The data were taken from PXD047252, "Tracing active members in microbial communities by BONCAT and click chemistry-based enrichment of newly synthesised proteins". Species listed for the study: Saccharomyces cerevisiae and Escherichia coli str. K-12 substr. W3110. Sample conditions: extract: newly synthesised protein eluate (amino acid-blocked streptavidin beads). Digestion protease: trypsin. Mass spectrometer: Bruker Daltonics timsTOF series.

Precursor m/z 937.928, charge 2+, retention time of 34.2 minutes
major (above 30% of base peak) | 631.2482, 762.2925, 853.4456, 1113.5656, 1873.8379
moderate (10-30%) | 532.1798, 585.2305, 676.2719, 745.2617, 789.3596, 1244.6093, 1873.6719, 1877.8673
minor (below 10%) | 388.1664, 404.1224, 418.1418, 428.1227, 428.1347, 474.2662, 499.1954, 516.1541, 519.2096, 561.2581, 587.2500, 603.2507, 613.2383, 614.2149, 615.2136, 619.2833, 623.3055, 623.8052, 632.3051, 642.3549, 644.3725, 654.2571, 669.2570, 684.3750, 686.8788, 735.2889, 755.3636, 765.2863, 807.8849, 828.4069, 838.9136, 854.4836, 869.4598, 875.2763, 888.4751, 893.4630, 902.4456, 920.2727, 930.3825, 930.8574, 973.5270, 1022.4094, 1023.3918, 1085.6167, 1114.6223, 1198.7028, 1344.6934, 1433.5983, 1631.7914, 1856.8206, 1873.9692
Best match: NEC[Carbamidomethyl]QVMPYPNPADIAR
Confidence: 99%
Other contenders: -
Share of listed intensity explained: 53% | From protein: Dipeptide-binding protein (dppA, P23847) | Position in protein: 260-275 | Species: Escherichia coli
Fragment matches: int(C[Carbamidomethyl]QV) at 388.1664; b3 at 404.1224; y4 at 474.2662; b4 at 532.1798; a5 at 603.2507; b5-18 at 613.2383; b5-17 at 614.2149; b5 at 631.2482; y6 at 642.3549; b6-17 at 745.2617; b6 at 762.2925; y8 at 853.4456; b8 at 1022.4094; y10 at 1113.5656; y11 at 1244.6093